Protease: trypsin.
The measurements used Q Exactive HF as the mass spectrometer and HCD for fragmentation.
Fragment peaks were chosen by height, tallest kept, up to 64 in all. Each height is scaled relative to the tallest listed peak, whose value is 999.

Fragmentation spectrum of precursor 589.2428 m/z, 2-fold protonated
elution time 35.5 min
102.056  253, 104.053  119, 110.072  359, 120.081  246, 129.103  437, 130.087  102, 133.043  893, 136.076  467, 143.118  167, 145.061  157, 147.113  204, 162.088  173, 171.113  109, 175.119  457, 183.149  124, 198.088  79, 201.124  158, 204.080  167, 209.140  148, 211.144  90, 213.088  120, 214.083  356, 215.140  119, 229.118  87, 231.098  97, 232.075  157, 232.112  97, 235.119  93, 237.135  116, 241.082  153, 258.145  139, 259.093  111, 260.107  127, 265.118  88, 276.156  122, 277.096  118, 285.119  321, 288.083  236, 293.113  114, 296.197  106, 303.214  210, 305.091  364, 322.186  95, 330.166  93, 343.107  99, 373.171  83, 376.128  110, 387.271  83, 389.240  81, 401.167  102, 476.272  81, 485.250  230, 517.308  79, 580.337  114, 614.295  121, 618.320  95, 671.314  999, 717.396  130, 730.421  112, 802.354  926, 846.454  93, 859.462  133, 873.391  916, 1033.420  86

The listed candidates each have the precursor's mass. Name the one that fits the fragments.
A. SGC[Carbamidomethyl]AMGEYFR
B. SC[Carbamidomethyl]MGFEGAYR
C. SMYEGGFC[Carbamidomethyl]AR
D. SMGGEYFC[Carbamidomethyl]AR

Choose A, SGC[Carbamidomethyl]AMGEYFR.

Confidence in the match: 0.99
Peaks accounted for:
175.12	y1
322.19	y2
485.25	y3
614.30	y4
671.31	y5
802.35	y6
873.39	y7
1033.42	y8
145.06	b2
305.09	b3
376.13	b4
277.10	a3
204.08	int(C[Carbamidomethyl]A-CO)
232.08	int(C[Carbamidomethyl]A)
260.11	int(AMG)
265.12	int(EY-CO)
293.11	int(EY)
102.06	imm(E)
104.05	imm(M)
120.08	imm(F)
133.04	imm(C(cam))
136.08	imm(Y)